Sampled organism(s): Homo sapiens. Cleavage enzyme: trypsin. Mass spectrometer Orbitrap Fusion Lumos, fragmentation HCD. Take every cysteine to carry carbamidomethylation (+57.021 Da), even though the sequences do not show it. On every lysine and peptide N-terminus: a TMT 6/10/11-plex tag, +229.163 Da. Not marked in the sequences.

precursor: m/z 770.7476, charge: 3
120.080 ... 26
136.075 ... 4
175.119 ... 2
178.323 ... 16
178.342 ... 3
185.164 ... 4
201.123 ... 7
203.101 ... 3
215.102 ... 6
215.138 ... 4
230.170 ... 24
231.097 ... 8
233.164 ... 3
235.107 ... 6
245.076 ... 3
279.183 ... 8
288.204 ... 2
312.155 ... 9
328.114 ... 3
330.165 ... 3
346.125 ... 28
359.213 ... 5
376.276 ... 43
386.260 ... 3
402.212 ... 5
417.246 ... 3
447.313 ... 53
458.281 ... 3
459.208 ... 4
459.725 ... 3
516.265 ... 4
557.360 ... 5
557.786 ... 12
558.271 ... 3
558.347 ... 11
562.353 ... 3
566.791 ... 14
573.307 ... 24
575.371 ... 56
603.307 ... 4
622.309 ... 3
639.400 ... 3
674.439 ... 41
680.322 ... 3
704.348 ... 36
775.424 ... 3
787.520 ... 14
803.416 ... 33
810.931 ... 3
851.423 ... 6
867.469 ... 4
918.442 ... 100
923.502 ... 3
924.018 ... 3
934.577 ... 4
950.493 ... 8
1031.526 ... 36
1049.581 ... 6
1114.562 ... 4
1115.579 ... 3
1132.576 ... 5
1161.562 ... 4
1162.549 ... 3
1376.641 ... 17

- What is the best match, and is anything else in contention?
  EVDMVDITEDFLVQAK
Posterior probability: 99%

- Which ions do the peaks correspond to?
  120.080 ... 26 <imm(F)>
136.075 ... 4 <unknown>
175.119 ... 2 <unknown>
178.323 ... 16 <unknown>
178.342 ... 3 <unknown>
185.164 ... 4 <unknown>
201.123 ... 7 <unknown>
203.101 ... 3 <int TE-CO>
215.102 ... 6 <int VD>
215.138 ... 4 <int IT>
230.170 ... 24 <intact tag>
231.097 ... 8 <int TE>
233.164 ... 3 <unknown>
235.107 ... 6 <unknown>
245.076 ... 3 <int ED>
279.183 ... 8 <unknown>
288.204 ... 2 <unknown>
312.155 ... 9 <int DIT-H2O>
328.114 ... 3 <int TED-H2O>
330.165 ... 3 <int DIT>
346.125 ... 28 <int TED>
359.213 ... 5 <b1>
376.276 ... 43 <y1>
386.260 ... 3 <unknown>
402.212 ... 5 <unknown>
417.246 ... 3 <unknown>
447.313 ... 53 <y2>
458.281 ... 3 <b2>
459.208 ... 4 <int DITE>
459.725 ... 3 <unknown>
516.265 ... 4 <unknown>
557.360 ... 5 <y3-H2O>
557.786 ... 12 <unknown>
558.271 ... 3 <unknown>
558.347 ... 11 <y3-NH3>
562.353 ... 3 <unknown>
566.791 ... 14 <unknown>
573.307 ... 24 <b3>
575.371 ... 56 <y3>
603.307 ... 4 <unknown>
622.309 ... 3 <unknown>
639.400 ... 3 <unknown>
674.439 ... 41 <y4>
680.322 ... 3 <unknown>
704.348 ... 36 <b4>
775.424 ... 3 <a5>
787.520 ... 14 <y5>
803.416 ... 33 <b5>
810.931 ... 3 <unknown>
851.423 ... 6 <unknown>
867.469 ... 4 <unknown>
918.442 ... 100 <b6>
923.502 ... 3 <unknown>
924.018 ... 3 <unknown>
934.577 ... 4 <unknown>
950.493 ... 8 <unknown>
1031.526 ... 36 <b7>
1049.581 ... 6 <unknown>
1114.562 ... 4 <b8-H2O>
1115.579 ... 3 <unknown>
1132.576 ... 5 <b8>
1161.562 ... 4 <unknown>
1162.549 ... 3 <unknown>
1376.641 ... 17 <b10>

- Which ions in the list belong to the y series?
  y1, y2, y3, y4 and y5.

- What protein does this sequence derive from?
  N-terminal Xaa-Pro-Lys N-methyltransferase 1 (NTMT1, Q9BV86), residues 86 to 101.

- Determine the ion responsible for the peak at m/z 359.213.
  m/z 359.213 is b1: the first residue (E), charge 1+.

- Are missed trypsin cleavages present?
  No site was missed.